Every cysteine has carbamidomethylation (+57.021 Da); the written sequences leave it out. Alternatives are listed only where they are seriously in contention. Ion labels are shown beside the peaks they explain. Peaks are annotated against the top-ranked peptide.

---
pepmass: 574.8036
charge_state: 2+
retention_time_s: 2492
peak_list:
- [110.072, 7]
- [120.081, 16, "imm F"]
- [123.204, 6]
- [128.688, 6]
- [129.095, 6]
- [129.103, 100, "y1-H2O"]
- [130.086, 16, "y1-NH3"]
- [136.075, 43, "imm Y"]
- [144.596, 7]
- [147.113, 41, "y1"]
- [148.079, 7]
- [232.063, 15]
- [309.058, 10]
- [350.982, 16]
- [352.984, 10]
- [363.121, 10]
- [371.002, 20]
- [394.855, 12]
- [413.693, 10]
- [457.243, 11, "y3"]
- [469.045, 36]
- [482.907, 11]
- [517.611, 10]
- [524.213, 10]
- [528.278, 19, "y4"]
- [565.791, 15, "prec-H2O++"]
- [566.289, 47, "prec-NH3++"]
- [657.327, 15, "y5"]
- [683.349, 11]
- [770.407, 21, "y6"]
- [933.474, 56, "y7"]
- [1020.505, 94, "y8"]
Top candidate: KSYLEAFYK
Estimated probability: 0.99
Lower-ranked matches: none
Modified residues: none; Explained intensity: 69%; Bond coverage: 7 of 8; From protein: V-type proton ATPase subunit d 2 (ATP6V0D2, Q8N8Y2); Species: Homo sapiens; Residues the ladder does not order: F7-Y8

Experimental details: Species: Homo sapiens. Fragmentation used: HCD.